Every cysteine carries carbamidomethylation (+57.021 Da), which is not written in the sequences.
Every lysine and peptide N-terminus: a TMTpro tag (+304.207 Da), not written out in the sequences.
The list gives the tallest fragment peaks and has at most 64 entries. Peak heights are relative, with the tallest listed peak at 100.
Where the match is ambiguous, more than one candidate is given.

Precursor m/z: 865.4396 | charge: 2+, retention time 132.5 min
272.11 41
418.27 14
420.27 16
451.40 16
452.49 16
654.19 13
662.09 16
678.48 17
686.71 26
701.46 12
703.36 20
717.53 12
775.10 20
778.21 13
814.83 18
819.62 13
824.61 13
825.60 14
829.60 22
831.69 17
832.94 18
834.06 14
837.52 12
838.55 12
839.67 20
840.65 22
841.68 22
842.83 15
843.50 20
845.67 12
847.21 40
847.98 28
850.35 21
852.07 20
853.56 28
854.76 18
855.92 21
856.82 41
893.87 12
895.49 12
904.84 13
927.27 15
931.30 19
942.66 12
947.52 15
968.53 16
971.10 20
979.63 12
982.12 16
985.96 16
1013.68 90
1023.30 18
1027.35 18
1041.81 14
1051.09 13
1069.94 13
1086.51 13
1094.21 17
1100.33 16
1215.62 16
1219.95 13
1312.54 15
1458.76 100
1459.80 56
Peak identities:
y2: 272.11
b1: 418.27
b4: 703.36
a5: 838.55
parent-H2O++: 856.82
b6: 1013.68
y8: 1027.35
b8: 1215.62
y11: 1312.54
b10: 1458.76
b10 iso1: 1459.80
Candidates, best first:
* IIGDYFSDQDPR 98%
PTMs: only the fixed ones | Calculated monoisotopic mass: 1728.8644 Da | Precursor mass error: +0.2 ppm | Matched intensity: 32% | Backbone bonds with an ion: 5 of 11 | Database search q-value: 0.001 | Protein match: Integrator complex subunit 4 (INTS4, Q96HW7) | Residues: 199-210 | Residues whose order the peaks leave open: I2-D4, Y5-F6, S7-D8, Q9-D10, P11-R12

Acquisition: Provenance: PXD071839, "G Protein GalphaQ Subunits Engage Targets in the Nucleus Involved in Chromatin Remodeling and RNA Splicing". Source species: Homo sapiens. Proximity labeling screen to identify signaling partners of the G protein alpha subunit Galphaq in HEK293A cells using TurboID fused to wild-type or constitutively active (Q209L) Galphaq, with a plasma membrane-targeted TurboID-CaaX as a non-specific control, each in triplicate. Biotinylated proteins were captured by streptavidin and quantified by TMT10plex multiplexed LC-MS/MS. Experimental condition: strain: HEK293A; material: cells; extract: streptavidin pulldown of biotinylated proteins; multiplexed conditions: Galphaq(Q209L)-TurboID, Galphaq(wild type)-TurboID, TurboID-CaaX control. Proteolysis: trypsin. Acquisition details: instrument Orbitrap Fusion, fragmentation CID. Expect fragment mass errors of up to 0.5 m/z.